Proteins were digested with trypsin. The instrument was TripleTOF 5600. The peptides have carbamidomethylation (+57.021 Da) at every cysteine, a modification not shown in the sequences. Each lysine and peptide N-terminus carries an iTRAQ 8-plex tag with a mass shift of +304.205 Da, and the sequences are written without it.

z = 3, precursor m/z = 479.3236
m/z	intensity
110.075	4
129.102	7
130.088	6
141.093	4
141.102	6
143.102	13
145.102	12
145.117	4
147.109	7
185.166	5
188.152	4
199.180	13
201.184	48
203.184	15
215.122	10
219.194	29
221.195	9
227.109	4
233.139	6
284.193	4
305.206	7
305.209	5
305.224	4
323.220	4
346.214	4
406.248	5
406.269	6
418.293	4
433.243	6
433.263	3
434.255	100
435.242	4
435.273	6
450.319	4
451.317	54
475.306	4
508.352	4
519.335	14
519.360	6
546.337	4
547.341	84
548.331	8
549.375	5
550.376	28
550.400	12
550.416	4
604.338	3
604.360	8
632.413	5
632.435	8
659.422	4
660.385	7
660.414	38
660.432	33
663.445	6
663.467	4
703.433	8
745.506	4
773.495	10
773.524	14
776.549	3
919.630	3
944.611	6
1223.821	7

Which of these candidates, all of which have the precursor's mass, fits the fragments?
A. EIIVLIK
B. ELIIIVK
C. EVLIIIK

It's B: ELIIIVK.

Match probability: 0.95
Fragment assignments: 434.255 (b(1)) | 547.341 (b(2)) | 451.317 (y(1)) | 660.432 (b(3)) | 550.376 (y(2)) | 519.335 (a(2)) | 773.495 (b(4)) | 632.435 (a(3)) | 305.209 (cleaved tag) | 663.467 (y(3)) | 745.506 (a(4)) | 776.549 (y(4))